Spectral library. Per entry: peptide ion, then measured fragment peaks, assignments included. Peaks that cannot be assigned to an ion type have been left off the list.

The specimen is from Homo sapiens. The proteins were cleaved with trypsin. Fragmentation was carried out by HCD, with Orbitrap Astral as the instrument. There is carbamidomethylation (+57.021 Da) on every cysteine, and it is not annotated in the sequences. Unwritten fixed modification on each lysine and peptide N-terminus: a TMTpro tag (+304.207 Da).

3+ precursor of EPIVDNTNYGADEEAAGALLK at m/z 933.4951
136.075, int 10 = imm. Y
200.101, int 9 = internal AAG
244.092, int 9 = internal GAD
245.076, int 11 = internal DE
330.139, int 7 = internal NTN
406.263, int 15 = a1
434.256, int 76 = b1
451.319, int 100 = y1
564.402, int 66 = y2
644.390, int 38 = b3
677.488, int 43 = y3
743.459, int 64 = b4
805.542, int 21 = y5
858.485, int 12 = b5
876.584, int 21 = y6
947.620, int 7 = y7
1187.621, int 19 = b8
Assignment confidence: confident